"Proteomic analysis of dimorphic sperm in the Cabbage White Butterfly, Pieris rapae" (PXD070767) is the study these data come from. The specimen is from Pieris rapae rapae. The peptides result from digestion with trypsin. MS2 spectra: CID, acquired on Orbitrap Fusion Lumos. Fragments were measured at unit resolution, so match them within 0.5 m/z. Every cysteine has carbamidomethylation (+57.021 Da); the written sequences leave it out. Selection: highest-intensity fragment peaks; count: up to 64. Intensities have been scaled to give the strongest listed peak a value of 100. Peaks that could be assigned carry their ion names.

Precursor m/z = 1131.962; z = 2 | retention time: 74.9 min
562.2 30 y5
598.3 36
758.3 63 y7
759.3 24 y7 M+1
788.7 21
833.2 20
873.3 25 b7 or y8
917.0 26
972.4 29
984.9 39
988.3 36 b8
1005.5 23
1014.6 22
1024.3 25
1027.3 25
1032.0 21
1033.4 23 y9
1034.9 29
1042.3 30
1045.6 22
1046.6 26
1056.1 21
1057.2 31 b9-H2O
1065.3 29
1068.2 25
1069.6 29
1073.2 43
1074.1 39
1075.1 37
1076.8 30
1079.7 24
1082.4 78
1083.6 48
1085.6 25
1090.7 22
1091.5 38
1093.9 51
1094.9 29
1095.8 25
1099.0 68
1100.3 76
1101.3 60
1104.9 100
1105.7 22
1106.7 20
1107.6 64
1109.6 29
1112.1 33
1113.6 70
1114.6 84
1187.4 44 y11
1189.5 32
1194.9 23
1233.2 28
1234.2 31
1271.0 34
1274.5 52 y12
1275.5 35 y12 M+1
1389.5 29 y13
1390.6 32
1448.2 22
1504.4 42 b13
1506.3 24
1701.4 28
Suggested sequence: AM[+15.9949]TDCFMDSGPCDPVSQSLK at M+1 (confidence 0.45); alternatively AMTDCFM[+15.9949]DSGPCDPVSQSLK at M+1 (confidence 0.40)